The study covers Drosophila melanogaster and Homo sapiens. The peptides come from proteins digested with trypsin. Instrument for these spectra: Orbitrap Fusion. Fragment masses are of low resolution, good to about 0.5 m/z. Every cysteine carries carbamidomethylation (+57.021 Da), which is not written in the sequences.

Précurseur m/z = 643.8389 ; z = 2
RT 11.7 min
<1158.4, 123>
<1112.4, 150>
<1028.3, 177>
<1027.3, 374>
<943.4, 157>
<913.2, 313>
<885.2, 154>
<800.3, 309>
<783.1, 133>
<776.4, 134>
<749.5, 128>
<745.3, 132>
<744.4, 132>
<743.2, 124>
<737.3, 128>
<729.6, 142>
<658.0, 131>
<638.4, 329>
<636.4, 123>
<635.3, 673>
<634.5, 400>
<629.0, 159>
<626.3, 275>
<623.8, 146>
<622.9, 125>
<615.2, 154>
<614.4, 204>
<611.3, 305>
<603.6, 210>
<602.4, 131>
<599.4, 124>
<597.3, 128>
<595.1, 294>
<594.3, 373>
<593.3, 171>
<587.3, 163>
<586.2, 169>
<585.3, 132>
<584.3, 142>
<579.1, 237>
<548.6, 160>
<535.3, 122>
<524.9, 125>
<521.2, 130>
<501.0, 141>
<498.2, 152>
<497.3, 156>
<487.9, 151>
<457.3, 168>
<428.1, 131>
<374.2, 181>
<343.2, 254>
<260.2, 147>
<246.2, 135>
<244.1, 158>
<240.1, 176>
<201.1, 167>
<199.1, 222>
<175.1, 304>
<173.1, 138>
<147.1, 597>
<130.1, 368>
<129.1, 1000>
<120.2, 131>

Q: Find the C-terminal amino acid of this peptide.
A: K (lysine).

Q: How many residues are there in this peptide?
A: 11 residues long.

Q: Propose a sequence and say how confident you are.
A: ERAEEQGINLK (firm, 99%)

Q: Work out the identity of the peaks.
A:
129.1,y1-H2O
147.1,y1
634.5,p-H2O(2+)
1027.3,b9
913.2,b8
800.3,b7
374.2,y3
1028.3,b9+i
260.2,y2
597.3,b5-H2O
743.2,b6

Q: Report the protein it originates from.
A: DNA topoisomerase 2 (Top2, P15348, Drosophila melanogaster), residues 1183 to 1193.

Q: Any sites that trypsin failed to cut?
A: 1 skipped, after R2.

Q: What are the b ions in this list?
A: b6, b7, b8 and b9.